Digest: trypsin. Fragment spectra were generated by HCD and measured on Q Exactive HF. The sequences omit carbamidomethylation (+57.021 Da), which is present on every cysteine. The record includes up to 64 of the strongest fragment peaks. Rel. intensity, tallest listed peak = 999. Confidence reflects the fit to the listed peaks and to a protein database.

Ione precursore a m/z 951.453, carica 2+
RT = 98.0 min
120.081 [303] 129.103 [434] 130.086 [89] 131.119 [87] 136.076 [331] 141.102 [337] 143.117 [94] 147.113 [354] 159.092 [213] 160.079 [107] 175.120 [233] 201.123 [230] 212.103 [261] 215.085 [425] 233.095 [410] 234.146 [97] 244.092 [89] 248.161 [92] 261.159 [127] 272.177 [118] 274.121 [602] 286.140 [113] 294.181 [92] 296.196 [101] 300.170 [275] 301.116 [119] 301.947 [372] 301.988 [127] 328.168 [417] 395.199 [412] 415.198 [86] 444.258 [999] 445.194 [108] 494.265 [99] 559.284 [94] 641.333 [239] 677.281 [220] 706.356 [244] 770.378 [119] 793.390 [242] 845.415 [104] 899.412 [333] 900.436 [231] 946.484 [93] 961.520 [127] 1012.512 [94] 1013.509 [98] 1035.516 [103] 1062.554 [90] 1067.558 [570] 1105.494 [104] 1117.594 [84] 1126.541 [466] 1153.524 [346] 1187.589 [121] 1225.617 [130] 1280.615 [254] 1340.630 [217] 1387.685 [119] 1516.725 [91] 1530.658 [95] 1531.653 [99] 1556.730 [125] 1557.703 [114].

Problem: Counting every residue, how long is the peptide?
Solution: Residues: 16.

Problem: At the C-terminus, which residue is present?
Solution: K, that is, lysine.

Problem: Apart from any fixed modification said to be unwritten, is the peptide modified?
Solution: Modified: yes (oxidation on M14).

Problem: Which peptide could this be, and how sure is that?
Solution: MTLSEDVNLEEFVM[+15.9949]TK
Posterior probability: 0.99

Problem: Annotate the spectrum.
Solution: 120.08 imm. F; 129.10 y1-H2O; 130.09 y1-NH3; 147.11 y1; 215.09 b2-H2O; 233.10 b2; 248.16 y2; 328.17 b3-H2O; 395.20 y3; 415.20 b4-H2O; 445.19 internal-LSED; 494.27 y4; 641.33 y5; 677.28 b6; 770.38 y6; 899.41 y7; 1012.51 y8; 1013.51 y8 isotope; 1062.55 y9-CH4SO; 1126.54 y9; 1225.62 y10; 1340.63 y11; 1556.73 y13

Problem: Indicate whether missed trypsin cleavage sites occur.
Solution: Missed sites: 0.

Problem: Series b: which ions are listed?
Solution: b2 and b6.